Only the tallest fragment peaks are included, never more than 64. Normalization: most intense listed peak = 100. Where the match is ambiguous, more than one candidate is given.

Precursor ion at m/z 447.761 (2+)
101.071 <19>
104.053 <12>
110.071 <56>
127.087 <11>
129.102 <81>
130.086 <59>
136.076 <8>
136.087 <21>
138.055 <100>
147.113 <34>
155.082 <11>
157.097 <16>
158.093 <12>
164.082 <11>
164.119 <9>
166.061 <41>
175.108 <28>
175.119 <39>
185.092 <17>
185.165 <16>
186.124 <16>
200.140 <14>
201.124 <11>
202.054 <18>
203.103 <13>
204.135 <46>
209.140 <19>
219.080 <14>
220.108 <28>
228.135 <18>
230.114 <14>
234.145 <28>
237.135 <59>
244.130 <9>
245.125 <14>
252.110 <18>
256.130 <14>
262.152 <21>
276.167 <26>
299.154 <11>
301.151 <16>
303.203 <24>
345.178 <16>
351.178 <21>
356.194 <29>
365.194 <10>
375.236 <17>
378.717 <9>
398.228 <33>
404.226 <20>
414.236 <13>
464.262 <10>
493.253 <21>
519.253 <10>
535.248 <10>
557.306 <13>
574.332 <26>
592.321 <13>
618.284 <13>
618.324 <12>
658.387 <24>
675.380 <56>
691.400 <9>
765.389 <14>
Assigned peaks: Q immonium (101.071) | H immonium (110.071) | y(1)-H2O (129.102) | y(1)-NH3 (130.086) | y(1) (147.113) | y(2)-H2O (186.124) | y(2) (204.135) | a(2) (209.140) | b(2) (237.135) | y(3) (303.203) | b(3) (351.178) | internal NLQ (356.194) | internal HNL (365.194) | y(7)++ (398.228) | y(4)-NH3 (414.236) | b(4) (464.262) | internal HNLQ (493.253) | b(5) (592.321) | y(6) (658.387)
First choice: VHNLQVGK, probability 0.99
Elemental formula: C39H67N13O11; Cleavages seen: 7 of 7; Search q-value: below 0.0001; Organism: Fusobacterium nucleatum; Observed mass: 893.507 Da; Order taken from the database: none

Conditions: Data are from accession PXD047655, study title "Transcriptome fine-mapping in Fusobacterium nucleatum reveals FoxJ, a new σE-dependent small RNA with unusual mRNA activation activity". The sample was sourced from Fusobacterium nucleatum subsp. nucleatum ATCC 23726. Sample conditions: strain: ATCC 23726; material: cells; genome: NZ_CP028109.1. The proteins were cleaved with trypsin. Peptides were fragmented with HCD and the spectra were recorded on Orbitrap Fusion.